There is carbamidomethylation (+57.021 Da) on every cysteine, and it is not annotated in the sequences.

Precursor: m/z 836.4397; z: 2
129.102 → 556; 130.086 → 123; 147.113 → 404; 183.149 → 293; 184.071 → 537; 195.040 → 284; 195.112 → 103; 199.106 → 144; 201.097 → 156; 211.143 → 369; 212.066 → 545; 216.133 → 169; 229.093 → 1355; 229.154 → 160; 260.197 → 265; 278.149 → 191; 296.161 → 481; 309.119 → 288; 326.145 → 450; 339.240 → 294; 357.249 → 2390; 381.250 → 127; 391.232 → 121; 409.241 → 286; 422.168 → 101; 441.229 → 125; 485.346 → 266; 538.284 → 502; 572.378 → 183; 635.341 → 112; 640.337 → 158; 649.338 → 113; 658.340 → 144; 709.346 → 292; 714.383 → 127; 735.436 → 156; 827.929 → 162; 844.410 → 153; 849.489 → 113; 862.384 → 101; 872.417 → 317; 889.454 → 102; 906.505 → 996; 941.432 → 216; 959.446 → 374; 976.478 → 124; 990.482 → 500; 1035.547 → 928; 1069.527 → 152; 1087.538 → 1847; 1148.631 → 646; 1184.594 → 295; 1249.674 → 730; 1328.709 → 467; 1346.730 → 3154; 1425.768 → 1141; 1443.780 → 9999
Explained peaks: {"y1 +K": 147.113, "y2 +L": 260.197, "y3 +P": 357.249, "y4 +K": 485.346, "y5 +S": 572.378, "y6 +Y": 735.436, "y7 +N": 849.489, "y8 +G": 906.505, "y9 +E": 1035.547, "y10 +L": 1148.631, "y11 +T": 1249.674, "y12 +P": 1346.730, "y13 +P": 1443.780, "b2 +NN": 229.093, "b3 +P": 326.145, "y1-H2O": 129.102, "y1-NH3": 130.086, "y3-H2O": 339.240, "y12-H2O": 1328.709, "y13-H2O": 1425.768, "b2-NH3": 212.066, "b3-NH3": 309.119, "a2": 201.097, "prec-NH3++": 827.929, "PL-CO internal": 183.149, "PP internal": 195.112, "PT internal": 199.106, "PL internal": 211.143, "SK internal": 216.133, "PPT-H2O internal": 278.149, "PPT internal": 296.161, "PPTL internal": 409.241, "GNYS internal": 422.168, "PPTLE internal": 538.284}
Ranking:
  NNPPTLEGNYSKPLK, probability 99%
Modifications: none; Formula: C74H118N20O24; Monoisotopic mass: 1670.8628 Da; Error: +1.2 ppm; Cleavages seen: 13 of 14; Precursor neutral mass: 1670.865 Da; Residues whose order the peaks leave open: none

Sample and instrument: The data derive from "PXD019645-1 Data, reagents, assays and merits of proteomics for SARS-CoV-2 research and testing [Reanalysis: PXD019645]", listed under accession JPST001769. Cleaved with trypsin. Note that the instrument was Orbitrap Fusion Lumos.